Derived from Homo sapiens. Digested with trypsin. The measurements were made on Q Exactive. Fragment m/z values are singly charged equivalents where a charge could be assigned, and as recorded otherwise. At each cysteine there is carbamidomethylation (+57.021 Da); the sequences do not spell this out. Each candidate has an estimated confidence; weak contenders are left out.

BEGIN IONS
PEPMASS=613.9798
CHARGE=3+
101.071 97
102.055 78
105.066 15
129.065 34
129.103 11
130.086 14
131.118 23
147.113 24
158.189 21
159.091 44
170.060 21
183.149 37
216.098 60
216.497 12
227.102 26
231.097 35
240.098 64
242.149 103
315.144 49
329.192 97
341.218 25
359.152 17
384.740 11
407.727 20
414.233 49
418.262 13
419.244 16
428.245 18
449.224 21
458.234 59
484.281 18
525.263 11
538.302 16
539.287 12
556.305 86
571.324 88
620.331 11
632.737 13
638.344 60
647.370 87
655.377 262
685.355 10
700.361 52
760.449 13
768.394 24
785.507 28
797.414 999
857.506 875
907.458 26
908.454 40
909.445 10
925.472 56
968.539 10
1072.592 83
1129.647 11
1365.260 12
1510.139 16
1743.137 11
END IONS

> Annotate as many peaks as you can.
y3 +GPR at 329.192, y4 +E at 458.234, y5 +L at 571.324, y6 +E at 700.361, y7 +P at 797.414, y8 +Q at 925.472, b2 +WQ at 315.144, y8-H2O at 907.458, imm Q at 101.071, imm E at 102.055, imm W at 159.091

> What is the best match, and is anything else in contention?
WQLSVATEQPELEGPR (very high)

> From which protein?
Nucleolar RNA helicase 2 (DDX21, Q9NR30), residues 703 to 718.

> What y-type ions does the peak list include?
y3, y4, y5, y6, y7 and y8.

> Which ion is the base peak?
The m/z 797.414 peak is y7, meaning the last 7 residues (PELEGPR), charge 1+.

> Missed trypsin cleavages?
Zero.